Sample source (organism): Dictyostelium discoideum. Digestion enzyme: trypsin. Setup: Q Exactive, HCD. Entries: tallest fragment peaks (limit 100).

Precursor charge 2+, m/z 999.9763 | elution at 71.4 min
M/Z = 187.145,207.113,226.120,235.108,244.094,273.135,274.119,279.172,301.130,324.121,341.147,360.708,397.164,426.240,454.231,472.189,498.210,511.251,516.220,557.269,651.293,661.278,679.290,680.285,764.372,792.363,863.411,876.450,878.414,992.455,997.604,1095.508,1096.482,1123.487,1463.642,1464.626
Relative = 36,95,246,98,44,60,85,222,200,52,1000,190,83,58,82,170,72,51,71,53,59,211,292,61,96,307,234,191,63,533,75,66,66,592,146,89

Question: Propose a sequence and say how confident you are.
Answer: HYNTYIAEMPQDIGSFL
Match confidence: 99%

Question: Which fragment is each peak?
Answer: 207.113 internal SF-CO, 226.120 internal PQ, 235.108 internal SF, 244.094 internal QD, 273.135 a2, 279.172 y2, 301.130 b2, 341.147 internal PQD, 397.164 b3-H2O, 454.231 internal PQDI, 472.189 internal MPQD, 498.210 b4-H2O, 511.251 internal PQDIG, 516.220 b4, 651.293 a5, 661.278 b5-H2O, 679.290 b5, 764.372 a6, 792.363 b6, 863.411 b7, 876.450 y8, 992.455 b8, 1123.487 b9, 1463.642 b12

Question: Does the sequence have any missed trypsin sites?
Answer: Zero.